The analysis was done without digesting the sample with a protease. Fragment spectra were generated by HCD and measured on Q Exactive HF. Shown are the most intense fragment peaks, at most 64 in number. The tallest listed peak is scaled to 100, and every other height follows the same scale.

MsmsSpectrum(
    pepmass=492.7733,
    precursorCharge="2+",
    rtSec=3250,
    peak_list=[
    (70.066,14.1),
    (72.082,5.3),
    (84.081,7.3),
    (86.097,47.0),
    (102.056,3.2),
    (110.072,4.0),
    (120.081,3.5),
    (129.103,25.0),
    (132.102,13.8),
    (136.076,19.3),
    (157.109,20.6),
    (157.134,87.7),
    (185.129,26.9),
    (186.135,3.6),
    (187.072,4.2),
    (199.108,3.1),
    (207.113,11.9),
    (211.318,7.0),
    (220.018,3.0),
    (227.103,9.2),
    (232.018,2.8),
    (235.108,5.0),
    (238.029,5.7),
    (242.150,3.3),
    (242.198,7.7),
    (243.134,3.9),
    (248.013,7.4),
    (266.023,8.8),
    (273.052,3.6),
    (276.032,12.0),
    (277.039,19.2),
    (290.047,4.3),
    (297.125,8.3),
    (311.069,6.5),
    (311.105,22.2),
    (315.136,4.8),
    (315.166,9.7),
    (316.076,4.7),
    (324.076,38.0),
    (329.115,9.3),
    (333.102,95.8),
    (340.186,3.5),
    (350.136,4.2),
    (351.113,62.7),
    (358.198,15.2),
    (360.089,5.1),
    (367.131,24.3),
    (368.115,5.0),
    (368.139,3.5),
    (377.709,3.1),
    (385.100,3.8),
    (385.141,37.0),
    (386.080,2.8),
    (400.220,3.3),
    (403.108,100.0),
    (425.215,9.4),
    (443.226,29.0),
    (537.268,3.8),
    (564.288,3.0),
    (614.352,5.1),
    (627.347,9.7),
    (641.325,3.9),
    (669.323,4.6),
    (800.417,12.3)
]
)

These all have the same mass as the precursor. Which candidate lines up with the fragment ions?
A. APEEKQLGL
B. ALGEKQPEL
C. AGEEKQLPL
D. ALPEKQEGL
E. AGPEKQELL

Candidate B: ALGEKQPEL.

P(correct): 0.99
Annotated peaks:
132.10	y1
358.20	y3
614.35	y5
800.42	y7
185.13	b2
242.15	b3
627.35	b6
243.13	y2-18
340.19	y3-18
157.13	a2
315.17	internal-GEK
443.23	internal-GEKQ
70.07	imm P
84.08	imm K-17
86.10	imm L/I
102.06	imm E
186.14	b2 iso1